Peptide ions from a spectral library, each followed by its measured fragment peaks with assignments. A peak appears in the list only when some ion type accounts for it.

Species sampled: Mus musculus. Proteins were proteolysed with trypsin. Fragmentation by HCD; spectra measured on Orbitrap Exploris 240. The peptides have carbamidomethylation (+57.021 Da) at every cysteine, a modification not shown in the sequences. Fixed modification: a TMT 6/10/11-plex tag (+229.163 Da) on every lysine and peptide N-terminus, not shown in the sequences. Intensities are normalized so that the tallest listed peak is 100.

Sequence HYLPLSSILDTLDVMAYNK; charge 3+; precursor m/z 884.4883
- 1182.635		17 <y8>
- 1069.557		15 <y7>
- 1027.575		22 <b7>
- 1009.563		21 <b7-H2O>
- 954.524		12 <y6>
- 855.459		38 <y5>
- 853.511		35 <b5>
- 724.419		61 <y4>
- 684.890		15 <b10^2>
- 653.380		58 <y3>
- 643.376		89 <b3>
- 561.829		29 <b8-H2O^2>
- 530.292		31 <b2>
- 505.287		52 <b7-H2O^2>
- 490.318		52 <y2>
- 461.770		18 <b6-H2O^2>
- 427.260		26 <b5^2>
- 376.275		95 <y1>
- 370.719		14 <b4^2>
- 330.166		26 <internal LDT>
- 312.154		12 <internal LDT-H2O>
- 298.175		11 <internal PLS>
- 230.170		100 <intact tag>
- 136.076		24 <Imm-Y>
- 110.071		42 <Imm-H>
Chance of being right: 0.99

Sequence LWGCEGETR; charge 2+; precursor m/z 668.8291
- 1061.491		27 <b7>
- 1033.497		16 <a7>
- 994.403		47 <y8>
- 977.377		4 <y8-NH3>
- 932.447		16 <b6>
- 875.427		15 <b5>
- 847.431		9 <a5>
- 808.324		23 <y7>
- 791.298		3 <y7-NH3>
- 751.303		6 <y6>
- 746.385		15 <b4>
- 718.389		9 <a4>
- 659.821		3 <precursor-H2O^2>
- 591.273		4 <y5>
- 586.354		11 <b3>
- 529.331		17 <b2>
- 501.340		4 <a2>
- 462.230		24 <y4>
- 445.204		2 <y4-NH3>
- 404.138		2 <internal WGC>
- 343.254		39 <b1>
- 315.259		25 <a1>
- 276.166		56 <y2>
- 259.140		13 <y2-NH3>
- 230.170		100 <intact tag>
- 175.119		35 <y1>
- 159.091		4 <Imm-W>
- 158.092		16 <y1-NH3>
- 157.108		3 <y1-H2O>
- 133.043		7 <Imm-C(cam)>
- 112.087		9 <Imm-R-NH3>
Chance of being right: 0.99